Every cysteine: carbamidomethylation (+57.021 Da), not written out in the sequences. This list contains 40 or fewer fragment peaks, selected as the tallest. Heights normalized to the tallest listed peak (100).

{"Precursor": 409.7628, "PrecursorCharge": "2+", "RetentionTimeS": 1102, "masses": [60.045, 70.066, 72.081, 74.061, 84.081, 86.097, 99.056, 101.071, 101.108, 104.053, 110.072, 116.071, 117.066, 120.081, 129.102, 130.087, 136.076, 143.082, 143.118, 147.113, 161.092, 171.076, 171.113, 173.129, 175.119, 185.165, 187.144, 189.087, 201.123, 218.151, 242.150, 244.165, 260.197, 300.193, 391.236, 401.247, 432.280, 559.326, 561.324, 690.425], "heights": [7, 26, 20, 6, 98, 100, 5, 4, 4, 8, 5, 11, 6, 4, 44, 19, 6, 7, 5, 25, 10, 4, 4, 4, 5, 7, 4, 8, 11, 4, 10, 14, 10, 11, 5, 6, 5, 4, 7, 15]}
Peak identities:
* 147.113 = y1+ +K
* 260.197 = y2+ +L
* 391.236 = y3+ +M
* 690.425 = y6+ +SLV
* 559.326 = b5+
* 129.102 = y1-H2O+
* 130.087 = y1-NH3+
* 101.108 = a1+
* 401.247 = precursor-NH3++
* 300.193 = int(SLV)
* 60.045 = imm(S)
* 72.081 = imm(V)
* 84.081 = imm(K-NH3)
* 86.097 = imm(L/I)
* 104.053 = imm(M)
Top candidate: KSLVMLK
Confidence: 98%
Calculated mass: 817.5095 Da | Precursor mass error: +1.8 ppm | Matched intensity: 67% | Cleavages seen: 4 of 6 | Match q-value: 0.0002 | Protein's organism: Anaerostipes caccae | Measured neutral mass: 817.511 Da

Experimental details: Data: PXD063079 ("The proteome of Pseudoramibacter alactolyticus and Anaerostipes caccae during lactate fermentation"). Species in the dataset: Anaerostipes caccae and Pseudoramibacter alactolyticus. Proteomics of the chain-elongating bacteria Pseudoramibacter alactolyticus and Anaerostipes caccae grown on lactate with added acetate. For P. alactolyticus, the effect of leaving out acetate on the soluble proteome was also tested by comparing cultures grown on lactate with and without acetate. Sample details: material: cells; time: mid-exponential phase. Enzyme: trypsin. Fragmentation was carried out by HCD, with Q Exactive as the instrument.